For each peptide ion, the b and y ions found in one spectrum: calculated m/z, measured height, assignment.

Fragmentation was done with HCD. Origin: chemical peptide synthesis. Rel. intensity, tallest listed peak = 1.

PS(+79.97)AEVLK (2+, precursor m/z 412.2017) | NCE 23
> pk 147.1128 1.00 "y1"
> pk 260.1969 0.36 "y2"
> pk 265.0584 0.20 "b2"
> pk 336.0955 0.06 "b3"
> pk 359.2653 0.22 "y3"
> pk 465.1381 0.31 "b4"
> pk 488.3079 0.08 "y4"
> pk 559.3450 0.34 "y5"
> pk 564.2065 0.66 "b5"
> pk 677.2906 0.27 "b6"
> pk 726.3433 0.51 "y6"

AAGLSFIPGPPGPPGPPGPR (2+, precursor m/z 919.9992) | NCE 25
> pk 313.1870 0.02 "b4"
> pk 400.2191 0.01 "b5"
> pk 513.2800 0.03 "y11^2"
> pk 547.2875 0.15 "b6"
> pk 590.3171 0.14 "y13^2"
> pk 646.8591 0.05 "y14^2"
> pk 660.3715 0.15 "b7"
> pk 774.4257 0.01 "y8"
> pk 814.4457 0.01 "b9"
> pk 928.4999 0.01 "y10"
> pk 1025.5527 0.05 "y11"
> pk 1082.5741 0.03 "y12"
> pk 1179.6270 1.00 "y13"
> pk 1292.7109 0.04 "y14"
> pk 1439.7794 0.01 "y15"
> pk 1526.8114 0.01 "y16"

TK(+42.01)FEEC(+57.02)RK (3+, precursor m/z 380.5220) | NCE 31
> pk 147.1128 0.07 "y1"
> pk 232.1259 0.11 "y3^2"
> pk 272.1605 0.24 "b2"
> pk 296.6472 0.08 "y4^2"
> pk 303.2139 0.07 "y2"
> pk 361.1685 0.23 "y5^2"
> pk 419.2289 0.10 "b3"
> pk 434.7027 0.95 "y6^2"
> pk 463.2446 0.47 "y3"
> pk 519.7555 0.40 "y7^2"
> pk 592.2872 0.99 "y4"
> pk 721.3298 1.00 "y5"
> pk 868.3982 0.34 "y6"

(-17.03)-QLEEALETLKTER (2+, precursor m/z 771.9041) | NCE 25
> pk 175.1190 0.20 "y1"
> pk 225.1234 0.10 "b2"
> pk 304.1616 0.08 "y2"
> pk 354.1660 0.30 "b3"
> pk 405.2092 0.44 "y3"
> pk 438.7429 0.05 "y7^2"
> pk 483.2086 0.56 "b4"
> pk 495.2849 0.20 "y8^2"
> pk 530.8035 0.48 "y9^2"
> pk 533.3042 0.40 "y4"
> pk 554.2457 1.00 "b5"
> pk 595.3248 0.48 "y10^2"
> pk 646.3882 0.25 "y5"
> pk 659.8461 0.19 "y11^2"
> pk 667.3297 0.36 "b6"
> pk 747.4359 0.72 "y6"
> pk 796.3723 0.13 "b7"
> pk 876.4785 0.89 "y7"
> pk 897.4200 0.05 "b8"
> pk 989.5626 0.58 "y8"
> pk 1060.5997 0.24 "y9"
> pk 1189.6423 0.08 "y10"
> pk 1368.6893 0.09 "b12"

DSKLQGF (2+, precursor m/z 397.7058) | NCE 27
> pk 166.0863 1.00 "y1"
> pk 203.0663 0.16 "b2"
> pk 223.1077 0.67 "y2"
> pk 315.1663 0.02 "b6^2"
> pk 331.1612 0.08 "b3"
> pk 351.1663 0.06 "y3"
> pk 444.2453 0.18 "b4"
> pk 464.2504 0.02 "y4"
> pk 572.3038 0.16 "b5"
> pk 592.3453 0.35 "y5"
> pk 629.3253 0.16 "b6"
> pk 679.3774 0.10 "y6"

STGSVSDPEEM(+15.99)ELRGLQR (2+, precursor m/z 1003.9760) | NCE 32
> pk 175.1190 0.11 "y1"
> pk 333.1405 0.04 "b4"
> pk 473.2831 0.07 "y4"
> pk 574.2980 0.04 "y9^2"
> pk 687.3457 1.00 "y11^2"
> pk 742.4683 0.04 "y6"

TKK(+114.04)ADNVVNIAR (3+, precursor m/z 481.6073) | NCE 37
> pk 175.1190 0.22 "y1"
> pk 230.1499 0.04 "b2"
> pk 246.1561 0.14 "y2"
> pk 329.6796 0.02 "b5^2"
> pk 359.2401 0.15 "y3"
> pk 386.7010 0.02 "b6^2"
> pk 436.2352 0.02 "b7^2"
> pk 472.2878 0.08 "b3"
> pk 473.2831 1.00 "y4"
> pk 543.3250 0.03 "b4"
> pk 572.3515 0.85 "y5"
> pk 658.3519 0.07 "b5"
> pk 671.4199 0.05 "y6"
> pk 772.3948 0.18 "b6"
> pk 785.4628 0.04 "y7"
> pk 871.4632 0.10 "b7"
> pk 900.4897 0.02 "y8"
> pk 971.5269 0.02 "y9"

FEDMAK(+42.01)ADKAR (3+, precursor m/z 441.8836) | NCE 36
> pk 175.1190 0.26 "y1"
> pk 246.1561 0.10 "y2"
> pk 277.1183 0.07 "b2"
> pk 365.7140 0.26 "y6^2"
> pk 374.2510 0.59 "y3"
> pk 392.1452 0.07 "b3"
> pk 401.2325 0.26 "y7^2"
> pk 466.7527 0.15 "y8^2"
> pk 489.2780 0.32 "y4"
> pk 524.2662 0.08 "y9^2"
> pk 560.3151 1.00 "y5"
> pk 588.7875 0.03 "y10^2"
> pk 730.4206 0.60 "y6"
> pk 801.4577 0.60 "y7"
> pk 932.4982 0.08 "y8"
> pk 1047.5251 0.02 "y9"

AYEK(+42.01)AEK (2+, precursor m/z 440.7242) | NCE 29
> pk 147.1128 0.15 "y1"
> pk 235.1077 0.21 "b2"
> pk 276.1554 0.06 "y2"
> pk 347.1925 0.16 "y3"
> pk 364.1503 0.01 "b3"
> pk 405.2056 0.16 "y6^2"
> pk 517.2980 0.31 "y4"
> pk 534.2559 0.03 "b4"
> pk 646.3406 1.00 "y5"
> pk 809.4039 0.23 "y6"

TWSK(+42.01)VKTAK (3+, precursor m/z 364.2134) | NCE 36
> pk 147.1128 1.00 "y1"
> pk 218.1499 0.49 "y2"
> pk 319.1976 0.97 "y3"
> pk 358.7369 0.10 "y6^2"
> pk 402.2529 0.20 "y7^2"
> pk 447.2926 0.59 "y4"
> pk 546.3610 0.70 "y5"
> pk 803.4985 0.21 "y7"

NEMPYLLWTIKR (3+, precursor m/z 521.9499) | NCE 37
> pk 175.1190 0.35 "y1"
> pk 244.0928 0.60 "b2"
> pk 259.1765 0.03 "y4^2"
> pk 303.2139 0.10 "y2"
> pk 352.2161 0.08 "y5^2"
> pk 375.1333 0.16 "b3"
> pk 408.7581 0.08 "y6^2"
> pk 416.2980 0.16 "y3"
> pk 465.3002 0.10 "y7^2"
> pk 517.3456 0.57 "y4"
> pk 546.8318 0.11 "y8^2"
> pk 595.3582 0.29 "y9^2"
> pk 660.8785 0.03 "y10^2"
> pk 703.4250 1.00 "y5"
> pk 816.5090 0.72 "y6"
> pk 929.5931 0.62 "y7"
> pk 1092.6564 0.32 "y8"
> pk 1189.7092 0.09 "y9"

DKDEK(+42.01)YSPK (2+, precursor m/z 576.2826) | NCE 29
> pk 147.1128 0.06 "y1"
> pk 244.1292 0.16 "b2"
> pk 244.1656 0.41 "y2"
> pk 331.1976 0.21 "y3"
> pk 359.1561 0.12 "b3"
> pk 454.7034 0.01 "b7^2"
> pk 488.1987 0.05 "b4"
> pk 494.2609 0.13 "y4"
> pk 518.7691 0.45 "y8^2"
> pk 658.3043 0.07 "b5"
> pk 664.3665 0.17 "y5"
> pk 793.4091 0.26 "y6"
> pk 821.3676 0.09 "b6"
> pk 908.4360 1.00 "y7"
> pk 1005.4524 0.02 "b8"